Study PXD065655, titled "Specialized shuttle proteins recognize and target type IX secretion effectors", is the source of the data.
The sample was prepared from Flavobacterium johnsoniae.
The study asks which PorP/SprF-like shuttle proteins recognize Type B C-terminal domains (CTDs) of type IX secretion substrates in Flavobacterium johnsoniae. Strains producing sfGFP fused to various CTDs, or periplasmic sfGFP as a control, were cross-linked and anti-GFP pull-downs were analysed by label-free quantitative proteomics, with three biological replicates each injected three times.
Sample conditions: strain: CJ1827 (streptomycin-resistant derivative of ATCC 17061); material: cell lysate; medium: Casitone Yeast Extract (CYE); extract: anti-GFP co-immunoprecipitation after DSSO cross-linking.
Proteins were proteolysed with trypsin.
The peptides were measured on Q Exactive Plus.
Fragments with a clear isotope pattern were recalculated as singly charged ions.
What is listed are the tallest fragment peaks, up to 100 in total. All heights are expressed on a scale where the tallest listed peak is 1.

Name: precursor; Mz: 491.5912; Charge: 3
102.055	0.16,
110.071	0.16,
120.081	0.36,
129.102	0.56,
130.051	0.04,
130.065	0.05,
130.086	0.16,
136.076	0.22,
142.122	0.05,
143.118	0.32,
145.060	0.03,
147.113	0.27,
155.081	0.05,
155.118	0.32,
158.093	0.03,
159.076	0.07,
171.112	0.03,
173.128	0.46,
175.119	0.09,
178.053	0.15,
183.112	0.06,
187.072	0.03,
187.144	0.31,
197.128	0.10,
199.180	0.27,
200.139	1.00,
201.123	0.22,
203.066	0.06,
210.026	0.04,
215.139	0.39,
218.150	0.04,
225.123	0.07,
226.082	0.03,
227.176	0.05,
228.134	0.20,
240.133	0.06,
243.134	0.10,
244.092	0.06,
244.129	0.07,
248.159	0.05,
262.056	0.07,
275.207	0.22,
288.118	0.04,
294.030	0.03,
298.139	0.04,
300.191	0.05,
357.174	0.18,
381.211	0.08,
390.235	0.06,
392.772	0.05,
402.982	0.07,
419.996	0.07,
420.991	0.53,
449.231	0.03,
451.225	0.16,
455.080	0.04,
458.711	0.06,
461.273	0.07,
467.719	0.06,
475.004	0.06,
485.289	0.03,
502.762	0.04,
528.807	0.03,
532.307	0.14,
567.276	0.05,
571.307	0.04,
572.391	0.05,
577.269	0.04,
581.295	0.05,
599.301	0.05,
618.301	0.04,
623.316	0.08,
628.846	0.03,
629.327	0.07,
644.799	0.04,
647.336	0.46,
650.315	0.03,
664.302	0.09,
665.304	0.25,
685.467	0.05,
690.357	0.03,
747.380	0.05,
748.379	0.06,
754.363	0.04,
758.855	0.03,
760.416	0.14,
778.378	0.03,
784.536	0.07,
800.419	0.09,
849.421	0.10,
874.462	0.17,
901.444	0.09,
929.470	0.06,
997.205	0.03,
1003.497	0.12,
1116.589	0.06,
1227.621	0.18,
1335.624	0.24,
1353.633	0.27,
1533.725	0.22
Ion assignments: a2+ 200.139 | y1-H2O+ 129.102 | y6+ 647.336 | y1+ 147.113 | y2+ 275.207 | b2+ 228.134 | b3+ 357.174 | y11-H2O+ 1227.621 | y8+ 874.462 | y1-NH3+ 130.086 | Imm-E 102.055 | y7+ 760.416 | y5+ 532.307 | y9+ 1003.497 | y11++ 623.316 | y4+ 461.273 | y6-H2O+ 629.327 | y3+ 390.235 | y10+ 1116.589 | b5+ 599.301 | b5-H2O+ 581.295 | a5+ 571.307
Sequence: (cam)-GIELENIDAADKK
Confidence: 70%